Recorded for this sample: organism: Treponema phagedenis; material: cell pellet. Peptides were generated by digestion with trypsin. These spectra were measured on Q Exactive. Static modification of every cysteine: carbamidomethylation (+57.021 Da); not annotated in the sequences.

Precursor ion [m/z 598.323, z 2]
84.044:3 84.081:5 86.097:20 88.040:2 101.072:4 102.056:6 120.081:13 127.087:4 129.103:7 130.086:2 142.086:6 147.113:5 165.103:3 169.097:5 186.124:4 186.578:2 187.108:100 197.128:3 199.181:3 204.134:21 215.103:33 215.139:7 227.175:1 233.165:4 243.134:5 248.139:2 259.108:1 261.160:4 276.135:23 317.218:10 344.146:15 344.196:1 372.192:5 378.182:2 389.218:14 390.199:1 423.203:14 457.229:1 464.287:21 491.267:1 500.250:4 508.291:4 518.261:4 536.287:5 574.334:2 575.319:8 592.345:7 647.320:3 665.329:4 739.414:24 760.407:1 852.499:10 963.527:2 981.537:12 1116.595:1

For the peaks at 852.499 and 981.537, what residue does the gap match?
Difference 129.038, in line with glutamate (E) (residue mass 129.043).

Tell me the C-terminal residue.
Lysine (K).

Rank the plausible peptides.
* DVELFQFIGK: 99%

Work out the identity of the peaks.
ion	m/z
y1	147.113
y2	204.134
y3	317.218
y4	464.287
y5	592.345
y6	739.414
y7	852.499
y8	981.537
b2	215.103
b3	344.146
b4	457.229
y1-H2O	129.103
y1-NH3	130.086
y2-H2O	186.124
y5-NH3	575.319
y8-H2O	963.527
a1	88.040
a2	187.108
int(EL-CO)	215.139
int(LF-CO)	233.165
int(EL)	243.134
int(FQ-CO)	248.139
int(LF)	261.160
int(FQ)	276.135
int(ELF-H2O)	372.192
int(LFQ)	389.218
int(ELF)	390.199
int(FQF)	423.203
int(ELFQ)	518.261
int(LFQF)	536.287
immonium E-H2O	84.044
immonium K-NH3	84.081
immonium L/I	86.097
immonium Q	101.072
immonium E	102.056
immonium F	120.081